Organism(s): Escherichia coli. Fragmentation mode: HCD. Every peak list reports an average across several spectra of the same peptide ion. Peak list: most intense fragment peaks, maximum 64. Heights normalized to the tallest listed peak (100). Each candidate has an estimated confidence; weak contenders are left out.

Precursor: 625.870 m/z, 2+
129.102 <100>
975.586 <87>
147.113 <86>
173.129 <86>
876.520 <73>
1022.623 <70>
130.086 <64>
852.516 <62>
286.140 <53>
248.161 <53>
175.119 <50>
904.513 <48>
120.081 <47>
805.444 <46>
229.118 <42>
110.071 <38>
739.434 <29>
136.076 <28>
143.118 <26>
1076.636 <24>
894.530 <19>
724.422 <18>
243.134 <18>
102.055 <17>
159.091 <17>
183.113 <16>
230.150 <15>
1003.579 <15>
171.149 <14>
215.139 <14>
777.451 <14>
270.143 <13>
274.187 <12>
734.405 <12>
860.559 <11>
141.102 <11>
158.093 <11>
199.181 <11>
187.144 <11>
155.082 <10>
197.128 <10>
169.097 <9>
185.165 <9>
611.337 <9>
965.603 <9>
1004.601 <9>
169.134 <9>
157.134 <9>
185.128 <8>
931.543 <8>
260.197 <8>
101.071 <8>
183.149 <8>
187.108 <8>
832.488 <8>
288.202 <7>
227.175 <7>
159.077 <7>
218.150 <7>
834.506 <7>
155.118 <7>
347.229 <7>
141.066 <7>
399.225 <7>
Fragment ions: 169.097 (y1); 229.118 (b2); 270.143 (y2); 286.140 (b3); 399.225 (b4); 739.434 (y7); 834.506 (y8-18); 852.516 (y8); 965.603 (y9); 1022.623 (y10)
Call: DLGILTVAVVTK with a sodium ion in place of a proton (+21.982 Da) (unlocalised)
Estimated confidence: 99%
Source protein: Cell division protein FtsZ (ftsZ, P0A9A6)
Species: Escherichia coli